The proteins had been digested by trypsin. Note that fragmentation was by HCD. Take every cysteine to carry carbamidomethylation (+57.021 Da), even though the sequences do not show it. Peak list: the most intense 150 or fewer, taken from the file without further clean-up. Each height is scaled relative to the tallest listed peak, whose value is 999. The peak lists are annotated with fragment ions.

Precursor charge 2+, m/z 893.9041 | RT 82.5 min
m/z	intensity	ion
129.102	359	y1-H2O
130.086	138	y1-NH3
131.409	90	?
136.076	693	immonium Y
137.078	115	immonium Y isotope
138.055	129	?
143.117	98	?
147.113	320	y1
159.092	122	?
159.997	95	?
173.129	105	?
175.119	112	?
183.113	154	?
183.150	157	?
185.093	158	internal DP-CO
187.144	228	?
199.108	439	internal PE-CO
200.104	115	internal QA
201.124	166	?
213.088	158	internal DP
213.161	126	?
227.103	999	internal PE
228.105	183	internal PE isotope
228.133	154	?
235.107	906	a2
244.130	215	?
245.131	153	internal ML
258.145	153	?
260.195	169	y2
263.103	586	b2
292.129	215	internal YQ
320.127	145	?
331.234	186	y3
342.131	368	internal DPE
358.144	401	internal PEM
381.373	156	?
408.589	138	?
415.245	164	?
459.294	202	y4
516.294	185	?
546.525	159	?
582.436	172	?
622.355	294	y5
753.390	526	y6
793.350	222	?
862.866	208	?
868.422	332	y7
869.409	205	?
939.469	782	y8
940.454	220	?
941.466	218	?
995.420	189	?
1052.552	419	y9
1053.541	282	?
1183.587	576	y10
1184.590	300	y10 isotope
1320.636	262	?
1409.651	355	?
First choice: DFDPEMLADMYQAIK
Match confidence: firm
Formula: C79H119N17O26S2 | Bonds covered: 11 of 14 | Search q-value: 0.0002 | Stretches of unproven order: D1-F2, D3-E5